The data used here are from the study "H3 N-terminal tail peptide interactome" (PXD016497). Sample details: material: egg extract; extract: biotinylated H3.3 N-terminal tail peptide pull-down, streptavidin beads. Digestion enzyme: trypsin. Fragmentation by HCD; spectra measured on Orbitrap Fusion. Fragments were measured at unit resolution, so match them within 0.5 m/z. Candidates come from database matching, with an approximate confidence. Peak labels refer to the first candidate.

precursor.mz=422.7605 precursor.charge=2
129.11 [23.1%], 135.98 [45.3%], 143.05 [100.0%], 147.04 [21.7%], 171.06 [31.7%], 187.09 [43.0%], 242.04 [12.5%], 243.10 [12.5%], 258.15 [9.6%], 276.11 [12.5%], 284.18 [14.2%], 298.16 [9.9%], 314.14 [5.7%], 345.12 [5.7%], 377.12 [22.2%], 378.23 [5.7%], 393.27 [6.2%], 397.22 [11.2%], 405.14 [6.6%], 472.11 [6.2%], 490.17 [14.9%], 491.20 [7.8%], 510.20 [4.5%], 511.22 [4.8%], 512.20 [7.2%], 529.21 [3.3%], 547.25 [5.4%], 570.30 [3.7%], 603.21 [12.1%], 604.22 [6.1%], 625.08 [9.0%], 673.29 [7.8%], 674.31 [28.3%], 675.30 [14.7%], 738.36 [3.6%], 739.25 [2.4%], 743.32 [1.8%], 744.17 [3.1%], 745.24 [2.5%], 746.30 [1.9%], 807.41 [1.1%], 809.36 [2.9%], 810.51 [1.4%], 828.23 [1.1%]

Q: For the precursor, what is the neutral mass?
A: From (m/z − 1.00728) × 2 we get 843.506 Da.

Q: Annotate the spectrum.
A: y1 +K = 147.04, y2 +E = 276.11, y3 +T = 377.12, y4 +L = 490.17, y5 +L = 603.21, y6 +A = 674.31, b2 +GL = 171.06, b3 +A = 242.04, y1-H2O = 129.11, y2-H2O = 258.15, y4-H2O = 472.11, a2 = 143.05, y3 isotope = 378.23, y5 isotope = 604.22, y6 isotope = 675.30

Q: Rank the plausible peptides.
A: GLALLTEK
Est. probability: 0.99